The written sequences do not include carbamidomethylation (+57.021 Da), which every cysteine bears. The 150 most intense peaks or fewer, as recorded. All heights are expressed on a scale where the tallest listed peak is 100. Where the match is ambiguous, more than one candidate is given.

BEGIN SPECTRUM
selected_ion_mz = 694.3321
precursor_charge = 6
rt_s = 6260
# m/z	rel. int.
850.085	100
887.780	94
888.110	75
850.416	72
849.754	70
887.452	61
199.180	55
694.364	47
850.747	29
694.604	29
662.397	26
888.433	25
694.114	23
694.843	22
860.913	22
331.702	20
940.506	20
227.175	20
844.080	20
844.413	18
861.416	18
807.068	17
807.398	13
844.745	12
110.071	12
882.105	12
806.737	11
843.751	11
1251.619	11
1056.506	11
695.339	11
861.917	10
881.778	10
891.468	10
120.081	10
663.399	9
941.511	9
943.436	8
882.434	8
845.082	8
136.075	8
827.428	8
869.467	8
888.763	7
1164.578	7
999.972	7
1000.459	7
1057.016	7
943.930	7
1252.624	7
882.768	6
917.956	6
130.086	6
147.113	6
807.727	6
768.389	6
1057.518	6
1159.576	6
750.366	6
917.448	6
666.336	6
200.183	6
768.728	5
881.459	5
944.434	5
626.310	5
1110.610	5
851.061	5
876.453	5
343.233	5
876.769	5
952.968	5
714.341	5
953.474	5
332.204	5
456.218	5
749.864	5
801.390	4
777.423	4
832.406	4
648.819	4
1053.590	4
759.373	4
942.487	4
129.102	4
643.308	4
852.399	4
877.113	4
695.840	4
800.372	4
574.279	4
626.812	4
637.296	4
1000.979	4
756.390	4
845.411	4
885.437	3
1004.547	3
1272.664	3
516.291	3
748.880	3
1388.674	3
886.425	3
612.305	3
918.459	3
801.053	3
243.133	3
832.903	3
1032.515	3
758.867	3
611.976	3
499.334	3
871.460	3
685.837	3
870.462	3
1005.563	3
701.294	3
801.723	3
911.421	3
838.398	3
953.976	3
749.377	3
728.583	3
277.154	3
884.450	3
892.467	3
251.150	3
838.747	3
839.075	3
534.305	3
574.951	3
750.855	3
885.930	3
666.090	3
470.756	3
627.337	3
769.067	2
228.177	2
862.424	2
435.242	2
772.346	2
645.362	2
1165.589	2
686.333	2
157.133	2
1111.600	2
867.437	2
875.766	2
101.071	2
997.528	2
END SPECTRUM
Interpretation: LHGEQM(ox)ASYFGHSVAVTDVNGDGRHDLLVGAPLYM(ox)ESR
Match confidence: about even
Also possible: none close
Fragment matches:
Imm-Q 101.07
Imm-H 110.07
Imm-F 120.08
Imm-Y 136.08
b(2) 251.15
y(7)++ 456.22
y(11)++ 626.31
y(11)++ 13C 626.81
y(5)-CH4SO 637.30
y(5) 701.29
b(14)-NH3++ 772.35
y(23)+++ 844.08
y(23)+++ 13C 844.41
y(23)+++ 13C2 844.75
y(23)+++ 13C3 845.08
y(7) 911.42
y(8)-CH4SO 918.46
y(11) 1251.62
y(11) 13C 1252.62
Probably mixed in: ILEDRLEALGFQHSCINDYRPVK/4 at m/z 694.11, with y(1) 147.11, b(2) 227.18, y(3) 343.23, y(4) 499.33, y(5) 662.40, y(6) 777.42, b(7) 869.47, y(7) 891.47, b(8) 940.51, y(8) 1004.55, b(9) 1053.59, b(10) 1110.61, y(9) 1164.58, y(11) 1388.67

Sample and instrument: Sample origin: Mus musculus. Conditions of this sample: genotype: wild type; material: spleen; extract: integral membrane fraction (carbonate-extracted); time: adult. Peptides were generated by digestion with trypsin.